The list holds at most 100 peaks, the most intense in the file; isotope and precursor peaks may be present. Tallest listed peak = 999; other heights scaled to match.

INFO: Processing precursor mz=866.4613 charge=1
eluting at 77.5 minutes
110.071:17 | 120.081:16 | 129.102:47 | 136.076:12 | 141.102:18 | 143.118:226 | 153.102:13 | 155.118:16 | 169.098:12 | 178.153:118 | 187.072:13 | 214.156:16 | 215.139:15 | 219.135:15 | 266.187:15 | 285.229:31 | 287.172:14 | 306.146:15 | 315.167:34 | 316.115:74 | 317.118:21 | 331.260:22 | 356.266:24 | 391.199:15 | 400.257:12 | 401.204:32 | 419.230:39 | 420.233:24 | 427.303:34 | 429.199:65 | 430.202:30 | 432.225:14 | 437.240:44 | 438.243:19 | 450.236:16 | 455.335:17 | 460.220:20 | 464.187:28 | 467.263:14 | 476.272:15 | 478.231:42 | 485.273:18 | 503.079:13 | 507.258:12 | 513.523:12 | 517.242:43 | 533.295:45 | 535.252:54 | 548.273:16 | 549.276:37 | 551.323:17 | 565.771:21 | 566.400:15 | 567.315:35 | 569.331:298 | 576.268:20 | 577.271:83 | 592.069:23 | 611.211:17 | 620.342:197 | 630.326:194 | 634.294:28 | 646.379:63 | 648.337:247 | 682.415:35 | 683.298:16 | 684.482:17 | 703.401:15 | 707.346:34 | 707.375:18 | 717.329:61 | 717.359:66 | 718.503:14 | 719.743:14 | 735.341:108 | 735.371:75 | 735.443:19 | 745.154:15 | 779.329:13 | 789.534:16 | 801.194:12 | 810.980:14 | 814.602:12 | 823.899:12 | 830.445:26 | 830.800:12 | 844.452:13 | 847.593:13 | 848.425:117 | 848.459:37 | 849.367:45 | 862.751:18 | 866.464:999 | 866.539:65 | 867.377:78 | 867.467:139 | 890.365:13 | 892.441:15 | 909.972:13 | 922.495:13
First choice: YGLGSGISL
ID confidence: 99%
Lower-ranked matches: none in contention
Elemental formula: C39H63N9O13 | Backbone bonds with an ion: 8 of 8 | Observed mass: 865.454 Da
Fragment ions:
parent	866.464
b7	648.337
a7	620.342
b7-H2O	630.326
parent isotope	867.467
b8	735.371
b8-H2O	717.359
y7	646.379
b6	535.252
y6	533.295
b6-H2O	517.242
b5	478.231
parent-H2O	848.459
internal GLGS	315.167
b5-H2O	460.220
a8	707.375
a5	450.236
y5	476.272
y2	219.135
b4	391.199
y8	703.401
a6	507.258
immonium Y	136.076

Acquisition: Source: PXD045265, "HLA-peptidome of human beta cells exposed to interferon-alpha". Origin (species): Homo sapiens. HLA-I immunoprecipitation with W6/32 antibody, peptides eluted in 10% acetic acid, fractionated by RP-HPLC (odd/even pools), analysed on Ultimate 3000 RSLCnano with Fusion Lumos, C18 column, DDA, label-free. Recorded for this sample: strain: ECN90 beta-cell line; material: pancreatic beta cells; treatment: interferon-alpha; fraction: odd HPLC fractions pool. Protease digestion: not performed.